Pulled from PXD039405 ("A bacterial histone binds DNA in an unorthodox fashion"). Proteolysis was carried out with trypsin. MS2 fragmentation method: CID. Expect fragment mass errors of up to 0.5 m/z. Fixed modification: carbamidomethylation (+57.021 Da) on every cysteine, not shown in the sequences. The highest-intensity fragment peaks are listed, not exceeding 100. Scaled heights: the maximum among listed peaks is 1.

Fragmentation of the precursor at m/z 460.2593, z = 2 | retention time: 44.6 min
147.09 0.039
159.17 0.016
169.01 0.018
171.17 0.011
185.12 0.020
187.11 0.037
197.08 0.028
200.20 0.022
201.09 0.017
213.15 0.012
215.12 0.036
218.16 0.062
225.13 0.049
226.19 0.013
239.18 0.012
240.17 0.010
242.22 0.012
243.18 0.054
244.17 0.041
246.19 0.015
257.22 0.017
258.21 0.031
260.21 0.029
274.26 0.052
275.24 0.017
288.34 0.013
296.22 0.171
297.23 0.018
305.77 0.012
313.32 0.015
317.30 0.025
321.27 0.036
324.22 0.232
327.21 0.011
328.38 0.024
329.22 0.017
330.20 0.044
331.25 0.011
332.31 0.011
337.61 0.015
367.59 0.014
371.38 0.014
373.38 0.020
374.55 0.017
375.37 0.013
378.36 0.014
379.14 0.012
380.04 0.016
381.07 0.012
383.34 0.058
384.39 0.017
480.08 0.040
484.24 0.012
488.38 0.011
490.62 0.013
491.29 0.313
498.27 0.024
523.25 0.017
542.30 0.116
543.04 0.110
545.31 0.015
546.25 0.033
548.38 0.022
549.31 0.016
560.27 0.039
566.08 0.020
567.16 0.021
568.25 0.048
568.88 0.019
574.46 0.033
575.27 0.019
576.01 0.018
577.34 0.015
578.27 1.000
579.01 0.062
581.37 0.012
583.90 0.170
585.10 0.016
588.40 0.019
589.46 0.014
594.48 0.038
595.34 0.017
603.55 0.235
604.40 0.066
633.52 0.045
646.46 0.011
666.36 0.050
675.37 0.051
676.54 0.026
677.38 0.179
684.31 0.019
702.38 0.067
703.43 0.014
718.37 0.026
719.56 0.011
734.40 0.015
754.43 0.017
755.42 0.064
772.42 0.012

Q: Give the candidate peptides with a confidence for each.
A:
1. ELVSSSVAK (99%)

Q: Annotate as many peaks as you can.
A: y1 at 147.09, y2-H2O at 200.20, a2 at 215.12, y2 at 218.16, b2-H2O at 225.13, b2 at 243.18, y3 at 317.30, b3-H2O at 324.22, y5 at 491.29, b5-H2O at 498.27, y6-H2O at 560.27, y6 at 578.27, y7 at 677.38, b7 at 702.38, b7 M+1 at 703.43, b8-H2O at 755.42

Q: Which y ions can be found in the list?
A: y1, y2, y3, y5, y6 and y7.

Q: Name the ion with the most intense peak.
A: What appears at m/z 578.27 is y6, namely the last 6 residues (SSSVAK), charge 1+.